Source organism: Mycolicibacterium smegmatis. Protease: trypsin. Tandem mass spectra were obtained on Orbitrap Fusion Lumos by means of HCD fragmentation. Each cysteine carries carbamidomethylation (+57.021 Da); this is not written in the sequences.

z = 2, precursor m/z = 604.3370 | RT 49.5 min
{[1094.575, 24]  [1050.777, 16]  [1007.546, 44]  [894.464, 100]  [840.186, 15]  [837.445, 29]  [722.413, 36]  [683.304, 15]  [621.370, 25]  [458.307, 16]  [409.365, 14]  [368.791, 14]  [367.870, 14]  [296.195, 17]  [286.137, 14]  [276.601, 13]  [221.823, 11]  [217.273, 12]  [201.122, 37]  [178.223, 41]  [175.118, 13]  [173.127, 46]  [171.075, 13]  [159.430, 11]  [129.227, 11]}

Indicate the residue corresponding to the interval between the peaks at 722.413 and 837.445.
Observed 115.032, residue mass 115.027, matched to aspartate (D).

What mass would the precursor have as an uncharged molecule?
It comes to 1206.659 Da, via (m/z − 1.00728) × 2.

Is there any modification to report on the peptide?
No, nothing to report.

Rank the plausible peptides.
LSIGDTYGLIR
ID confidence: 99%

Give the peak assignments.
894.464: y8+ | 173.127: a2+ | 1007.546: y9+ | 201.122: b2+ | 722.413: y6+ | 837.445: y7+ | 621.370: y5+ | 1094.575: y10+ | 296.195: b3-H2O+ | 458.307: y4+ | 286.137: int(IGD) | 175.118: y1+